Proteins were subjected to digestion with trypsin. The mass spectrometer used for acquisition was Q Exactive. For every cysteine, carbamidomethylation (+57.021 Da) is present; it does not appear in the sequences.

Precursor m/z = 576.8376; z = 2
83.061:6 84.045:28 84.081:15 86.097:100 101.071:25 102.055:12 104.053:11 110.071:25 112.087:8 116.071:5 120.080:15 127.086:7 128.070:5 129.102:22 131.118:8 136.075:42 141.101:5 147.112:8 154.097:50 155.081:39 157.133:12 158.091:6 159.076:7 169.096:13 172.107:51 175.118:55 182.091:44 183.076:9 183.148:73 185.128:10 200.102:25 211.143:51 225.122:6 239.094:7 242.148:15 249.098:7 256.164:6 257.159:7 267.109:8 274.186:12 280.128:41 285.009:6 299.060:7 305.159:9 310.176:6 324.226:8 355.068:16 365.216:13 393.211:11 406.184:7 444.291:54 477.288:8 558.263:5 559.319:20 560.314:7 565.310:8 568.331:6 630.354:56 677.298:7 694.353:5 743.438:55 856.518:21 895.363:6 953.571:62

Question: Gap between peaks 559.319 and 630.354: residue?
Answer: With a residue mass of 71.037, alanine (A) matches the gap of 71.035.

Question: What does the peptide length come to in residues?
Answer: Peptide length = 11 residues.

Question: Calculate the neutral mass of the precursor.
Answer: Subtract 1.00728 from the m/z and multiply the result by 2: 1151.661 Da.

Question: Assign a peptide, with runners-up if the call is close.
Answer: QAPLLADGIVR
Probability correct: 99%
Not ruled out: none found

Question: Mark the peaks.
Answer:
m/z 86.10: imm(L/I)
m/z 183.15: internal-PL-CO
m/z 953.57: y9
m/z 630.35: y6
m/z 175.12: y1
m/z 743.44: y7
m/z 444.29: y4
m/z 211.14: internal-PL
m/z 172.11: a2
m/z 182.09: b2-H2O
m/z 280.13: b3-NH3
m/z 84.05: imm(Q-NH3)
m/z 200.10: b2
m/z 101.07: a1
m/z 856.52: y8
m/z 559.32: y5
m/z 169.10: internal-AP
m/z 274.19: y2
m/z 157.13: internal-LA-CO
m/z 393.21: b4-NH3
m/z 185.13: internal-LA
m/z 183.08: b2-NH3
m/z 324.23: internal-PLL
m/z 112.09: imm(R-NH3)
m/z 477.29: y9^2
m/z 257.16: y2-NH3
m/z 158.09: y1-NH3
m/z 141.10: internal-AP-CO

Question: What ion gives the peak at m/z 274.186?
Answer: The peak at m/z 274.186 is y2: the last 2 residues (VR), charge 1+.

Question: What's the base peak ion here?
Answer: That peak, m/z 86.097, is imm(L/I): the immonium ion of leucine or isoleucine.

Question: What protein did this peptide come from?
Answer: Putative Response regulator, CheY like (Modular protein) (NITMOv2_2469, A0A0K2GE55), residues 331 to 341.

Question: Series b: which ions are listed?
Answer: b2.